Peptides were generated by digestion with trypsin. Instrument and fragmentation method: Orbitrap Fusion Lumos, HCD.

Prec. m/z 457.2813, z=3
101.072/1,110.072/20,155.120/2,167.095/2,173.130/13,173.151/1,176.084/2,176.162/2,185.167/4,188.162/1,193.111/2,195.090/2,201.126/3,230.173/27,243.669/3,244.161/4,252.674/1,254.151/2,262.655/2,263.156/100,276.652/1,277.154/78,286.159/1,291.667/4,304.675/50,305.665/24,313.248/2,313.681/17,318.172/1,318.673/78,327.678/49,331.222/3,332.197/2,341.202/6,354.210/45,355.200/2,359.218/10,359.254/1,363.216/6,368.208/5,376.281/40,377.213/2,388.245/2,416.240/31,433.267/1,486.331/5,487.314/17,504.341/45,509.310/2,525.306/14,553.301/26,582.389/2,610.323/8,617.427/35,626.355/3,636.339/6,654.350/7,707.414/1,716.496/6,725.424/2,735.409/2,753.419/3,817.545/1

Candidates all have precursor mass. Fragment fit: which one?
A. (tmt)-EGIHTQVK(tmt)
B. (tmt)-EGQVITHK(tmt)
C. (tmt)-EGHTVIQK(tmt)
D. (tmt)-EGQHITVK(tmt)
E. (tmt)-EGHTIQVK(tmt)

(tmt)-EGHTVIQK(tmt), choice C. Matching the b and y ions to the spectrum gives 3 for A, 3 for B, 14 for C, 3 for D and 9 for E.

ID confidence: secure, 99%
Matched peaks: immonium Q = 101.072, immonium H = 110.072, GH-CO internal = 167.095, TV-CO internal = 173.130, GH internal = 195.090, TV internal = 201.126, cleaved tag = 230.173, y2-NH3++ = 244.161, y2++ = 252.674, b3++ = 277.154, b4-H2O++ = 318.673, b4++ = 327.678, a1 = 331.222, b1 = 359.218, y1-NH3 = 359.254, b5-H2O++ = 368.208, y1 = 376.281, b5++ = 377.213, a2 = 388.245, b2 = 416.240, y2-H2O = 486.331, y2-NH3 = 487.314, y2 = 504.341, a3 = 525.306, b3 = 553.301, y3 = 617.427, a4 = 626.355, b4-H2O = 636.339, b4 = 654.350, y4 = 716.496, a5 = 725.424, b5-H2O = 735.409, b5 = 753.419, y5 = 817.545